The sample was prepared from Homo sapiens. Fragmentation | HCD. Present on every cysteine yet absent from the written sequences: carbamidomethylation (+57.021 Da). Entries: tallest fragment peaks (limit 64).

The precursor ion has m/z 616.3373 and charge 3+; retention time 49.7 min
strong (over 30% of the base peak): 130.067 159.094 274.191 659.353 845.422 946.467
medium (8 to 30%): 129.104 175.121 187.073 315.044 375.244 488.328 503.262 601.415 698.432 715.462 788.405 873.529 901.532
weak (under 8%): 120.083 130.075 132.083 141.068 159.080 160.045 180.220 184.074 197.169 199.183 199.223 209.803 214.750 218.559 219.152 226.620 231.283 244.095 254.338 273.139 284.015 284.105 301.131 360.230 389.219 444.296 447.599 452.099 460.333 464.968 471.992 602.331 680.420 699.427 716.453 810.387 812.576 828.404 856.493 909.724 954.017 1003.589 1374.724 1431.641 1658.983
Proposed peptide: KFVLINWTGEGVNDVR, probability 0.99
Mods: none | Chemical formula: C84H131N23O24 | Calculated mass: 1845.9737 Da | Error: +8.8 ppm | Intensity explained: 71% | Bond coverage: 13 of 15 | Organism: Homo sapiens | Measured neutral mass: 1845.990 Da | Residues the ladder does not order: K1-V3
Labelled peaks: 120.08 is F immonium, 130.08 is b2-NH3++, 141.07 is int TG-H2O, 159.08 is int TG, 159.09 is W immonium, 175.12 is y1, 187.07 is int GE, 244.10 is int GEG, 273.14 is int NW-CO, 274.19 is y2, 301.13 is int NW, 360.23 is int FVL, 375.24 is b3, 389.22 is y3, 460.33 is a4, 488.33 is b4, 503.26 is y4, 601.42 is b5, 602.33 is y5, 659.35 is y6, 698.43 is b6-NH3, 715.46 is b6, 788.41 is y7, 828.40 is y8-NH3, 845.42 is y8, 901.53 is b7, 946.47 is y9